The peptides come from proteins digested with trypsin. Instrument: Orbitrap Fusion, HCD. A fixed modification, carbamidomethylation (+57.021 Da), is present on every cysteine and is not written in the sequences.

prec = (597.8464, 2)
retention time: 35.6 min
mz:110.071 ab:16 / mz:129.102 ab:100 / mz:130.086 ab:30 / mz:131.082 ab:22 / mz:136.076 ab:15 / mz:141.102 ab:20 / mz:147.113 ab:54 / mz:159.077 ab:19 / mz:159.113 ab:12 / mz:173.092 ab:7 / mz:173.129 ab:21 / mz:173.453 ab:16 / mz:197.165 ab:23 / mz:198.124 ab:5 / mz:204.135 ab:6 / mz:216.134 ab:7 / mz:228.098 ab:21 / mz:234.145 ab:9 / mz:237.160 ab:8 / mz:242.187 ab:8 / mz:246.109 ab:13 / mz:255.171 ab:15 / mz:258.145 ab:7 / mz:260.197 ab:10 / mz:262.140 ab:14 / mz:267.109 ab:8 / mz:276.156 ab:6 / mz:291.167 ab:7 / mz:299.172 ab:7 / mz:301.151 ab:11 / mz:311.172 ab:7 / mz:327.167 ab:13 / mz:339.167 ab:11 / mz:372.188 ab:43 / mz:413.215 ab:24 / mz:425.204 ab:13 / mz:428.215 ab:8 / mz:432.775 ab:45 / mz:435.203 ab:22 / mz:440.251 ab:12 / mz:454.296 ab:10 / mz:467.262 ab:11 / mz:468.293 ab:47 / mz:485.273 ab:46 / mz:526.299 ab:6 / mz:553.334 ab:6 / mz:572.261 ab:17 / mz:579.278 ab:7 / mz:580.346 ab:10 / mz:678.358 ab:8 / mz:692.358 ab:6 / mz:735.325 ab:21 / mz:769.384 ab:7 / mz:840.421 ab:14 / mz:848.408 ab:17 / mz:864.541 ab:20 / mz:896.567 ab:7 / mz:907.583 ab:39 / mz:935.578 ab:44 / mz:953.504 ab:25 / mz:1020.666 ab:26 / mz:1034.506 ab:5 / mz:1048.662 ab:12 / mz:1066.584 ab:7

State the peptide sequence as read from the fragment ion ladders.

The precursor ion (m/z 597.8464, charge 2+) has a neutral mass of 1193.678 Da.

We read the y series from the C-terminus, starting from water plus a proton (19.018):
y1 147.113: +128.095 = K
y2 276.156: +129.043 = E
y3 413.215: +137.059 = H
y4 526.299: +113.084 = L/I
y6 769.384: +243.085 = a gap (could be D + Q, or E + N, or G + W, in either order)
y7 840.421: +71.037 = A
y8 953.504: +113.083 = L/I
y9 1066.584: +113.080 = L/I
Final y -> MH+: 128.10 = K

So far the sequence reads KLLA(243.085 Da)LHEK, with masses in place of the unread parts. Mass does not tell L from I, so L stands for either.

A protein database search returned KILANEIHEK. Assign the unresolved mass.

NE weighs 243.086, for the gap of 243.085.
Total: 1193.677 Da calculated, 1193.678 Da from the precursor.

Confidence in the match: 0.99
Peak annotations: 110.071 -> Imm-H, 129.102 -> y1-H2O, 130.086 -> y1-NH3, 147.113 -> y1, 242.187 -> b2, 258.145 -> y2-H2O, 276.156 -> y2, 413.215 -> y3, 526.299 -> y4, 769.384 -> y6, 840.421 -> y7, 953.504 -> y8, 1066.584 -> y9